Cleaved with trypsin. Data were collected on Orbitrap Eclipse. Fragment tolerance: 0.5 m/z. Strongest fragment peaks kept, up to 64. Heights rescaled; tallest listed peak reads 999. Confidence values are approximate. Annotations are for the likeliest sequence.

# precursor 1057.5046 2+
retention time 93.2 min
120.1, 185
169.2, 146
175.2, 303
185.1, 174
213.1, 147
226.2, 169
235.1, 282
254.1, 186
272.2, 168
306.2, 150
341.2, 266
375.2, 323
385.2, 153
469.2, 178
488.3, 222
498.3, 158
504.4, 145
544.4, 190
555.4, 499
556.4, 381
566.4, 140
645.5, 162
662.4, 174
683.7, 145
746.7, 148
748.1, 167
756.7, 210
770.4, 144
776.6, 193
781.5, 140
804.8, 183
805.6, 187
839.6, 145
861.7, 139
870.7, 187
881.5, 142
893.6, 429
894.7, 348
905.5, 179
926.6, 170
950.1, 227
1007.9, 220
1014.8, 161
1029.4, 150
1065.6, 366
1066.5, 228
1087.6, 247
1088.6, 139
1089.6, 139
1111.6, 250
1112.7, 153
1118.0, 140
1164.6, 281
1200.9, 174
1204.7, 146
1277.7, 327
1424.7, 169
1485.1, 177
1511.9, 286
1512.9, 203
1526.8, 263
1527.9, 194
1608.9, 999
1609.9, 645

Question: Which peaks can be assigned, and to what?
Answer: y1 at 175.2 | y5 at 662.4 | y6 at 776.6 | y7 at 905.5 | y8 at 1065.6 | y9 at 1164.6 | y10 at 1277.7 | y11 at 1424.7 | y12 at 1511.9 | y12++ at 756.7 | y13 at 1608.9 | y14++ at 861.7 | b2 at 235.1 | b3 at 306.2 | y5-NH3 at 645.5 | b4-H2O at 375.2 | b5-H2O at 488.3 | Imm-F at 120.1 | y8 M+1 at 1066.5 | y12 M+1 at 1512.9 | y13 M+1 at 1609.9

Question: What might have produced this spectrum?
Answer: SFASLPSFLVC(cam)ENPNFER
Confidence: 99%
Other contenders: none close

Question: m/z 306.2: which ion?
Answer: The ion at m/z 306.2 is b3, corresponding to the first 3 residues (SFA), charge 1+.

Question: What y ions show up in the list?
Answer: y1, y5, y6, y7, y8, y9, y10, y11, y12, y13 and y14.

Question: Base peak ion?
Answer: That's y13 at m/z 1608.9, in other words the last 13 residues (PSFLVCENPNFER), charge 1+.